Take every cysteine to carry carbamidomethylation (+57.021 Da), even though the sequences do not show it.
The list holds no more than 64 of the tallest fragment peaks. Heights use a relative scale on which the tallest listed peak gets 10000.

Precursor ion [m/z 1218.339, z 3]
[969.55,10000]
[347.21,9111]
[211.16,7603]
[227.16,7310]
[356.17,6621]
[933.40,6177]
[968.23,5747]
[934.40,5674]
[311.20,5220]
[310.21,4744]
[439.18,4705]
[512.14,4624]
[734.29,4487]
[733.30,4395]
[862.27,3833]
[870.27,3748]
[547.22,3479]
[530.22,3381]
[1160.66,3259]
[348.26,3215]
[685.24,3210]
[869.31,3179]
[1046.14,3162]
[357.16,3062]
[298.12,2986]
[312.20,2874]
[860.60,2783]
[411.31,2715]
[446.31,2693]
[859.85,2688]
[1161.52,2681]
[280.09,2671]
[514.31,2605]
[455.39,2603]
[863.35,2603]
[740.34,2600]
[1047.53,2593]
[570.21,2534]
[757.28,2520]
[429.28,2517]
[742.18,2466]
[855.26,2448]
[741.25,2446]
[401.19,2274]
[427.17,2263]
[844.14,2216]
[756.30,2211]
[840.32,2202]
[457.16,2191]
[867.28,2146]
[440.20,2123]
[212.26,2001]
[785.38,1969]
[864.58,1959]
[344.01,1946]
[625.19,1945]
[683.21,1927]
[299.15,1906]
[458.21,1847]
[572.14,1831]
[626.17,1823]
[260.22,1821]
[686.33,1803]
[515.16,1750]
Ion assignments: 260.22 y_2+ +IK, 347.21 y_3+ +S, 446.31 y_4+ +V, 547.22 y_5+ +T, 733.30 y_7+ +GE, 862.27 y_8+ +E, 933.40 y_9+ +A, 1160.66 y_11+ +NL, 227.16 b_2+ +LL, 356.17 b_3+ +E, 570.21 b_5+ +VD, 683.21 b_6+ +L, 869.31 b_8+ +DA, 427.17 a_4+, 968.23 b_9+ or b_18++, 863.35 y_8+ iso1, 1161.52 y_11+ iso1
Peptide: LLEVDLDAVKPNVPSLMTPIVFTNLAEGETVSIK (highly likely, 90%)
Share of listed intensity explained: 33% | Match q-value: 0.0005 | Source protein: PTS system glucose-specific EIICBA component (ptsG, P20166) | Residues: 649-682 | Observed mass: 3651.995 Da | Order not shown by the fragments: V4-D5, D7-A8, V9-T23, N24-L25, G28-E29, I33-K34

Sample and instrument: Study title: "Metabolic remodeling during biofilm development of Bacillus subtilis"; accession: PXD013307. The specimen is from Bacillus subtilis subsp. subtilis NCIB 3610 = ATCC 6051 = DSM 10. Recorded for this sample: strain: NCIB 3610; material: pellicle biofilm cells; time: 28 h. The proteins had been digested by trypsin. Peptide fragmentation: HCD. Fragments were measured at unit resolution, so match them within 0.5 m/z.